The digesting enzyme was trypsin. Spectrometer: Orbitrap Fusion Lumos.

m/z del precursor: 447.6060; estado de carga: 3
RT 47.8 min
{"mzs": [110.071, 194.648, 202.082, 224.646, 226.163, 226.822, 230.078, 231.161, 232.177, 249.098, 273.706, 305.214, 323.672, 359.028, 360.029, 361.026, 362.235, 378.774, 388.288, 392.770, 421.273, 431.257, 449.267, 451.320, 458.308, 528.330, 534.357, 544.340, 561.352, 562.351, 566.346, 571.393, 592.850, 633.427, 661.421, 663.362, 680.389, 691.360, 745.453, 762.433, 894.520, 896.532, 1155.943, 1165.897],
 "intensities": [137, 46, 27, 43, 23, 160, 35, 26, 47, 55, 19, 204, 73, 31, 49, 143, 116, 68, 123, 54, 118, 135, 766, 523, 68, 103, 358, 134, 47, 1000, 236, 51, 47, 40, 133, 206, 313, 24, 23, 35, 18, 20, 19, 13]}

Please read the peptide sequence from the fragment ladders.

From precursor m/z 447.6060 and charge 3+, the neutral mass comes to 1339.796 Da.

y series | from C-terminus | start H2O + H+ (19.018):
y1 451.320: +432.302 = K(+304.21)
y2 566.346: +115.026 = D
y3 680.389: +114.043 = N
Subtract the last y ion from the whole peptide (MH+): 660.41 = an unread stretch

Beginning at a proton (1.007), read the b ions from the N-terminus:
b1 362.235: +361.228 = G with the terminal +304.21
b2 449.267: +87.032 = S
b3 562.351: +113.084 = L/I
b4 661.421: +99.070 = V
Step from the final b ion to the whole peptide (MH+ - H2O): 661.37 = an unread stretch

Match: (+304.21)-GSLVNDK(+304.21), calculated mass 1339.796 Da. The mass differences alone cannot distinguish L from I.

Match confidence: 98%
Annotated peaks:
m/z 202.082: internal ND-CO
m/z 226.163: y(1)++
m/z 230.078: internal ND
m/z 305.214: intact tag
m/z 362.235: b(1)
m/z 421.273: a(2)
m/z 431.257: b(2)-H2O
m/z 449.267: b(2)
m/z 451.320: y(1)
m/z 534.357: a(3)
m/z 544.340: b(3)-H2O
m/z 562.351: b(3)
m/z 566.346: y(2)
m/z 633.427: a(4)
m/z 661.421: b(4)
m/z 663.362: y(3)-NH3
m/z 680.389: y(3)
m/z 762.433: y(4)-NH3